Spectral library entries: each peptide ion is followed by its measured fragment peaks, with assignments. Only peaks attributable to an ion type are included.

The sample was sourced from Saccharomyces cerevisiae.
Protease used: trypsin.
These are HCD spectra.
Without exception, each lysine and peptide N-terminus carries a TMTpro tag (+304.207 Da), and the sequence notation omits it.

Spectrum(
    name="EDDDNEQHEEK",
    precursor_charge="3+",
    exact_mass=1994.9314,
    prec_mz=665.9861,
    masses=np.array([110.071,239.114,249.098,267.109,305.214,423.735,424.237,434.256,451.320,549.284,562.351,580.363,660.313,660.643,664.311,691.397,708.794,709.405,779.338,846.466,893.382,994.431,1022.424,1150.480]),
    heights=np.array([641,115,127,223,203,430,436,156,673,337,187,888,216,365,382,230,181,1000,741,466,485,248,749,762]),
    annotation=["imm. H","internal HE-CO","internal HE-H2O","internal HE","tag ion","y4 2+","y4 2+ isotope","b1","y1","b2","y2-H2O","y2","p-NH3 3+","p-NH3 3+ isotope","b3","y3-H2O","b9 2+","y3","b4","y4","b5","a6","b6","b7"]
)
Estimated confidence: high, 99%

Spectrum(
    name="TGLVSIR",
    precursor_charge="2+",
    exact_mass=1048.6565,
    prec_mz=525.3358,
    masses=np.array([158.092,175.119,271.177,288.203,305.215,358.209,375.235,406.263,457.277,463.284,474.304,516.331,548.373,576.368,587.388,644.409,647.441,675.436,734.472,744.458,762.468,857.540]),
    heights=np.array([159,1000,168,131,66,191,112,125,60,193,58,205,147,834,39,223,81,550,48,369,690,100]),
    annotation=["y1-NH3","y1","y2-NH3","y2","tag ion","y3-NH3","y3","b1","y4-NH3","b2","y4","p-H2O 2+","a3","b3","y5","y6","a4","b4","a5","b5-H2O","b5","b6-H2O"]
)
Estimated confidence: high, 99%

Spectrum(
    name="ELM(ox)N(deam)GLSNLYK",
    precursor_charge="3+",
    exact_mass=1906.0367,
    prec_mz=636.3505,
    masses=np.array([136.075,305.214,406.263,434.257,451.320,519.346,547.341,614.383,694.376,727.466,802.422,809.400,866.426]),
    heights=np.array([198,370,107,128,1000,130,218,448,205,91,230,97,237]),
    annotation=["imm. Y","tag ion","a1","b1","y1","a2","b2","y2","b3","y3","b5-CH4SO","b4","b5"]
)
Estimated confidence: high, 98%